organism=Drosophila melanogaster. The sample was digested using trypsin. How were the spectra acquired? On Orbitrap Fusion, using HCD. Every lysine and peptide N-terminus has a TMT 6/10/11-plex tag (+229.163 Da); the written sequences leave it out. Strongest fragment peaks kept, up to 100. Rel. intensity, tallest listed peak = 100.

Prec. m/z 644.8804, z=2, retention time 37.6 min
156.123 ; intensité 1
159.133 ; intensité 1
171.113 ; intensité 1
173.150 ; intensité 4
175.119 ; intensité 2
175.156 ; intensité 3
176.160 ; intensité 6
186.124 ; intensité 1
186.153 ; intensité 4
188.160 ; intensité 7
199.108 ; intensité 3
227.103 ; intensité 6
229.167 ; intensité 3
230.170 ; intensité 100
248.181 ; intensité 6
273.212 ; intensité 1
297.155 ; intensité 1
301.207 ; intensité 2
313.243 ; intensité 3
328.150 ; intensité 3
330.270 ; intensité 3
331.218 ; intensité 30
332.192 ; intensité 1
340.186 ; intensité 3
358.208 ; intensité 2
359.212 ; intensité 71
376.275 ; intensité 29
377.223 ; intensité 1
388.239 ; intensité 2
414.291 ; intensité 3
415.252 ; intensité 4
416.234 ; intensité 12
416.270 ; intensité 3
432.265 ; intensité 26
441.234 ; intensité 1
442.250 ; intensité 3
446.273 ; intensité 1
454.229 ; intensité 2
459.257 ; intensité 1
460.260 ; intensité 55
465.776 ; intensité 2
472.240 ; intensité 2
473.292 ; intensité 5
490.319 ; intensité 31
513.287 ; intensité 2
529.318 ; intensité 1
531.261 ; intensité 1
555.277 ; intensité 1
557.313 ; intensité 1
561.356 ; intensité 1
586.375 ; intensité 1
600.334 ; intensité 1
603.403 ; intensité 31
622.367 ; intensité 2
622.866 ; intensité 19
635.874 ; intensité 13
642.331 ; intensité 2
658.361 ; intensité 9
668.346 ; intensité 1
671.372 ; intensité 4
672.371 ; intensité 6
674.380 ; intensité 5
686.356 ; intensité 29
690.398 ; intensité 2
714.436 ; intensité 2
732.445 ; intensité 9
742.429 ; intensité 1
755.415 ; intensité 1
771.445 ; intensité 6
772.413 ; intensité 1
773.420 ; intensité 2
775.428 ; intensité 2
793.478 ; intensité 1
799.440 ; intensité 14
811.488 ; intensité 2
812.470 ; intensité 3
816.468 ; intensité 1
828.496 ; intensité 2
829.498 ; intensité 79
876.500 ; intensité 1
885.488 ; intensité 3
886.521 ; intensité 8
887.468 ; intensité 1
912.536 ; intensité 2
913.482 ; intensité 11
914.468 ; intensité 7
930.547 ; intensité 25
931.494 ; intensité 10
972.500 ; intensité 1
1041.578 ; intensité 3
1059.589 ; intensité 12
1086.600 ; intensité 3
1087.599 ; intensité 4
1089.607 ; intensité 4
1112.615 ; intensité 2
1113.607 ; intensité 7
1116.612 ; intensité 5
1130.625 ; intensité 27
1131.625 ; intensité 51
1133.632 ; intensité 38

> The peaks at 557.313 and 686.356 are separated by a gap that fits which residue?
gap=129.043; residue=glutamate (E); residue mass=129.043

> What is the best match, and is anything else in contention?
ETPELNK
Probability: 99%
Runners-up: none

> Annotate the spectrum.
m/z 171.11: int(TP-CO)
m/z 199.11: int(TP)
m/z 227.10: int(PE)
m/z 230.17: cleaved tag
m/z 328.15: int(TPE)
m/z 331.22: a1
m/z 340.19: int(PEL)
m/z 359.21: b1
m/z 376.28: y1
m/z 415.25: y5^2
m/z 432.27: a2
m/z 441.23: int(TPEL)
m/z 442.25: b2-H2O
m/z 454.23: int(PELN)
m/z 460.26: b2
m/z 465.78: y6^2
m/z 473.29: y2-NH3
m/z 490.32: y2
m/z 529.32: a3
m/z 557.31: b3
m/z 586.38: y3-NH3
m/z 603.40: y3
m/z 635.87: p-H2O^2
m/z 658.36: a4
m/z 668.35: b4-H2O
m/z 686.36: b4
m/z 714.44: y4-H2O
m/z 732.45: y4
m/z 771.45: a5
m/z 799.44: b5
m/z 811.49: y5-H2O
m/z 812.47: y5-NH3
m/z 829.50: y5
m/z 885.49: a6
m/z 912.54: y6-H2O
m/z 913.48: b6
m/z 930.55: y6

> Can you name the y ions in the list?
y1, y2, y3, y4, y5 and y6.